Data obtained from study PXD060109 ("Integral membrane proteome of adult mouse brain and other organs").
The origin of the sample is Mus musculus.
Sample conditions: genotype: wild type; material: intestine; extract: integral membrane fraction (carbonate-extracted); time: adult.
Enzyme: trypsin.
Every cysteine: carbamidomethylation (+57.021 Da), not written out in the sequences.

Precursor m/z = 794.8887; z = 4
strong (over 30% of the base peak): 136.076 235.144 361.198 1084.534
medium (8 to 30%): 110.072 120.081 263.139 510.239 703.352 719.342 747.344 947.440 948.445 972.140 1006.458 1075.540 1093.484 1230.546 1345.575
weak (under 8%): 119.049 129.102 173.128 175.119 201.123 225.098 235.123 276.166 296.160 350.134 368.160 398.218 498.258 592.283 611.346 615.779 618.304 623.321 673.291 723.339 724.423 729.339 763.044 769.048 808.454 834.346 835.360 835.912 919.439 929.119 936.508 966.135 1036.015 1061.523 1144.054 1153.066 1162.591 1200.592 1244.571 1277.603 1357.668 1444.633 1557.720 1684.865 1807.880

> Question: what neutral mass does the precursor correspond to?
The m/z less the proton mass (1.00728), all multiplied by 4, is 3175.526 Da.

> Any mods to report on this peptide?
No, none to report.

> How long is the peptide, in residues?
Number of residues: 27.

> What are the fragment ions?
175.119 → y1+
361.198 → y2+
703.352 → y5+
919.439 → y7+
1006.458 → y8+
1093.484 → y9+
1230.546 → y10+
615.779 → y10++
1345.575 → y11+
673.291 → y11++
1444.633 → y12+
1557.720 → y13+
835.912 → y14++
1036.015 → y18++
1084.534 → y19++
1153.066 → y20++
769.048 → y20+++
929.119 → y24+++
972.140 → y25+++
263.139 → b2+
948.445 → y16-NH3++
1075.540 → y19-H2O++
1144.054 → y20-H2O++
1200.592 → y21-H2O++
235.144 → a2+
225.098 → internal HS
350.134 → internal EGY
368.160 → internal GYF
398.218 → internal FLH
498.258 → internal PTGLE
110.072 → imm(H)
120.081 → imm(F)
136.076 → imm(Y)

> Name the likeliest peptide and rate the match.
YVEGYFLHPTGLEILVDHSSTDVQDWR (0.99)

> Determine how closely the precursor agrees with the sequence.
Theory gives m/z 794.8885; the error is then +0.2 ppm.